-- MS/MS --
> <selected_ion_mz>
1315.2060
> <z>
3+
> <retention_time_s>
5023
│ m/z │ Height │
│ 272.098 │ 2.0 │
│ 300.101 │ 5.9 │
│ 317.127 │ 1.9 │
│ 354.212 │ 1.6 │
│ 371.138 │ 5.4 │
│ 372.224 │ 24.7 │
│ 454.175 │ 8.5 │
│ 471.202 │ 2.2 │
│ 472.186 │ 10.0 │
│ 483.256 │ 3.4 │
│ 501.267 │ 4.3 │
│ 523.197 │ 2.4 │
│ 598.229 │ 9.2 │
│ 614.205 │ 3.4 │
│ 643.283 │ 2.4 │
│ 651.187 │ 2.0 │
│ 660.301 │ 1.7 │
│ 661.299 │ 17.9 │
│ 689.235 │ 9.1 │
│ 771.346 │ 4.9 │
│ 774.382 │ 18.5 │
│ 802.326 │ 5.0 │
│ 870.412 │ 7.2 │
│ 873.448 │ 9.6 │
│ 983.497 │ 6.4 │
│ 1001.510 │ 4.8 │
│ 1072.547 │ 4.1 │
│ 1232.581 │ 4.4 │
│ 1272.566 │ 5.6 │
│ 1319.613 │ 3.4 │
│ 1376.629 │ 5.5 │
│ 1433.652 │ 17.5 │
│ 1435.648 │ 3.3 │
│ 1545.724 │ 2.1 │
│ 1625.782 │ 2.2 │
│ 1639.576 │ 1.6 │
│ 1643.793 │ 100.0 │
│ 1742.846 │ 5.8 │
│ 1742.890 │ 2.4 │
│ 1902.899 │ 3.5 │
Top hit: C[Pyro-carbamidomethyl]GVATC[Carbamidomethyl]GLGESC[Carbamidomethyl]C[Carbamidomethyl]NESC[Carbamidomethyl]GVC[Carbamidomethyl]VPLGGSC[Carbamidomethyl]AQVIC[Carbamidomethyl]EPAGK
Reliability: moderate, 70%
Next best: nothing close
Measured neutral mass: 3942.596 Da
Fragment assignments: 372.224 -> y4, 501.267 -> y5, 661.299 -> y6, 774.382 -> y7, 873.448 -> y8, 1001.510 -> y9, 1072.547 -> y10, 1232.581 -> y11, 1319.613 -> y12, 660.301 -> y12^2+, 1376.629 -> y13, 1433.652 -> y14, 1643.793 -> y16, 1742.846 -> y17, 1902.899 -> y18, 300.101 -> b3, 371.138 -> b4, 472.186 -> b5, 689.235 -> b7, 802.326 -> b8, 354.212 -> y4-18, 483.256 -> y5-18, 643.283 -> y6-18, 983.497 -> y9-18, 1625.782 -> y16-18, 454.175 -> b5-18, 614.205 -> b6-18, 317.127 -> internal-C[Carbamidomethyl]GV

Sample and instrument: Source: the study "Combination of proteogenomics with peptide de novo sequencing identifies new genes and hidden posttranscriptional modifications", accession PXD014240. The biological material was derived from Sordaria macrospora. Mycelium ground in liquid nitrogen, buffer extraction, ethanol precipitation, trypsin or GluC digestion; fractionated peptides on Ultimate 3000 nanoLC with Q Exactive HF, or unfractionated on Orbitrap Fusion Lumos for label-free quantification and PRM; PEAKS searches. Sample conditions: strain: R19027 (wild type); genotype: wild type; genome: PRJNA391581; material: mycelium; time: 7 days; medium: BMM liquid medium; method: trypsin digestion, pH 8. Digestion of the proteins employed trypsin.